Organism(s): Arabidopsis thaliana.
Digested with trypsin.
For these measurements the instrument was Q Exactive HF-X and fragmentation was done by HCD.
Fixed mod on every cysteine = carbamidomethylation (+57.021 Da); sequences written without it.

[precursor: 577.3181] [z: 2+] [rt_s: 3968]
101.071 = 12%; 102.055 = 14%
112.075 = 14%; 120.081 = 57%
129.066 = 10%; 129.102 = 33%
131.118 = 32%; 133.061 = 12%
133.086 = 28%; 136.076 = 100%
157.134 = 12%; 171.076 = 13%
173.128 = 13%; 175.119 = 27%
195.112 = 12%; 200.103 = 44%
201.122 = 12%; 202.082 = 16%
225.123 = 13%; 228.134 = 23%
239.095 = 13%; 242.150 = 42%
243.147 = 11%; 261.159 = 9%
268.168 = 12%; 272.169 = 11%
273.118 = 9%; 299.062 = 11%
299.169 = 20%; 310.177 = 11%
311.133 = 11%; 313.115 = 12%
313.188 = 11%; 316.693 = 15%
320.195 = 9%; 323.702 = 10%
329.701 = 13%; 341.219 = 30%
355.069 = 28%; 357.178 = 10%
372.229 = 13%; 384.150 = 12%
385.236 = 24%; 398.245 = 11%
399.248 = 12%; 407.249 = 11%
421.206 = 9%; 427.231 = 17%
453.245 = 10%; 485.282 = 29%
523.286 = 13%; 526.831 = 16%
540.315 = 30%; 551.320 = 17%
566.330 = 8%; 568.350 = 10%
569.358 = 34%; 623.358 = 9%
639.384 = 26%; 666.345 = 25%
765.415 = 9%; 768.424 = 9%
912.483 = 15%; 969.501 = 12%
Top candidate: LQFVN[Deamidated]LQYK (90%)
Modified residues: deamidation on N5 | Bonds covered: 5 of 8 | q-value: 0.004 | Measured neutral mass: 1152.622 Da | Order not fixed by the main ion series: L1-Q2, L6-Q7, Y8-K9
Identified fragments: 136.076 (imm Y), 120.081 (imm F), 242.150 (b2), 129.102 (y1-H2O), 666.345 (y5), 551.320 (y4), 912.483 (y7), 225.123 (b2-NH3), 101.071 (imm Q), 310.177 (y2), 357.178 (internal-N[Deamidated]LQ), 765.415 (y6), 421.206 (y3-NH3)